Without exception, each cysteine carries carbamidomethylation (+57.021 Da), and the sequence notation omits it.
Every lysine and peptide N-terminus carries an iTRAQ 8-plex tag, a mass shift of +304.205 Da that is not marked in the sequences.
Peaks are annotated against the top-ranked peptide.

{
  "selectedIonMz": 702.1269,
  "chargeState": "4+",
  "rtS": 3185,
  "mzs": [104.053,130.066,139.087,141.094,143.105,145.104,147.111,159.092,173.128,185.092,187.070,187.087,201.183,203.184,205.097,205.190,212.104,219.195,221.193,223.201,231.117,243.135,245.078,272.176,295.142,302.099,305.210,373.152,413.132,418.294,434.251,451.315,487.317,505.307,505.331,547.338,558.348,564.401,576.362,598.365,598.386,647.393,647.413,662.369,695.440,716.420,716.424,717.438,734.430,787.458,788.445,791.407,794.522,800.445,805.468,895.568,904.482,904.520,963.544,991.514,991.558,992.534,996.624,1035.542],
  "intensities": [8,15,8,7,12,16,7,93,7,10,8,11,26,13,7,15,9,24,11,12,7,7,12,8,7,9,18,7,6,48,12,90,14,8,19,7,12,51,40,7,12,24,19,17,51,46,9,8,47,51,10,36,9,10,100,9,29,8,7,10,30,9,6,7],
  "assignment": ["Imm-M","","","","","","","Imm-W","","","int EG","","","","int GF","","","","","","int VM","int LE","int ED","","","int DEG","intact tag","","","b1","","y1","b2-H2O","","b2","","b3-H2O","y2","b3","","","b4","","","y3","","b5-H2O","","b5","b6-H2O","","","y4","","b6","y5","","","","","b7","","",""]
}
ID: LSAASAWLEDEGFGATTVMLK
Confidence: near certain
PTMs: only the fixed ones | Calculated monoisotopic mass: 2804.4880 Da | Precursor error: -3.4 ppm | Bond coverage: 12 of 20 | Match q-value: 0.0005 | Taxon: Felis catus | Order not fixed by the main ion series: L8-T16

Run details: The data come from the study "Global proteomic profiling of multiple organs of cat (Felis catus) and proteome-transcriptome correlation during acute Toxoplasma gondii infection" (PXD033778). The biological material was derived from Felis catus. The sample: time: 7 days post-infection. The sample was digested using trypsin. The instrument used was TripleTOF 5600.